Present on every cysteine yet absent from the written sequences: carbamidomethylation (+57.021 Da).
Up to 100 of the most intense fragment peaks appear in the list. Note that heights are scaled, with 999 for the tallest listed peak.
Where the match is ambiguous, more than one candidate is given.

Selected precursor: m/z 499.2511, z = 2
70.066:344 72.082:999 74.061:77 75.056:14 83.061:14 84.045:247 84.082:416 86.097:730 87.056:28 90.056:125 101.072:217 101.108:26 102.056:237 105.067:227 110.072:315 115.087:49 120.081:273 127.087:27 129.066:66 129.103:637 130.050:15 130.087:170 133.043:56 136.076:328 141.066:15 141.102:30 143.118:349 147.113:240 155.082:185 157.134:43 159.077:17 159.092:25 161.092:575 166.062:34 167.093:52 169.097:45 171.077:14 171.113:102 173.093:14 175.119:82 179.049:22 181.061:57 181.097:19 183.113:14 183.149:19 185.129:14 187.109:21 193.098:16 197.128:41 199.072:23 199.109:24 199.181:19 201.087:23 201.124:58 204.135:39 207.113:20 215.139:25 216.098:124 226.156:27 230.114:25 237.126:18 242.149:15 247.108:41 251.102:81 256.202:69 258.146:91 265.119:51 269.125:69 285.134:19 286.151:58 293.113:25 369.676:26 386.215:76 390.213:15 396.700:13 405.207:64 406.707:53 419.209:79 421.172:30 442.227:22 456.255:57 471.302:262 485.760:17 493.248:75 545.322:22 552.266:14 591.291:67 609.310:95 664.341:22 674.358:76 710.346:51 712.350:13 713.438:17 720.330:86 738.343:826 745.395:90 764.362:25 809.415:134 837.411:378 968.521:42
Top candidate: ERPPEEVAA, 95%
Elemental formula: C42H68N12O16 | Monoisotopic mass: 996.4876 Da | Error: +0.0 ppm | From protein: MICOS complex subunit Mic60 (Immt, Q8CAQ8) | Position in protein: 195-203 | Measured neutral mass: 996.488 Da | Specificity: one end was not made by the enzyme
Fragment matches: 72.08 -> V immonium, 738.34 -> b6, 161.09 -> y2, 837.41 -> b7, 70.07 -> P immonium, 84.05 -> E-H2O immonium, 102.06 -> a1, 809.42 -> a7, 90.06 -> y1, 609.31 -> b5, 720.33 -> b6-H2O, 419.21 -> b7^2, 269.13 -> b2-NH3, 591.29 -> b5-H2O, 286.15 -> b2, 710.35 -> a6, 369.68 -> b6^2, 242.15 -> y3-H2O, 552.27 -> int(PPEEV), 712.35 -> y7

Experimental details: Sampled organism(s): Mus musculus. The sample: strain: NOD; material: pancreatic islets. Digestion: trypsin. Spectra were acquired on timsTOF. Note that fragments of known charge are reported as if singly charged.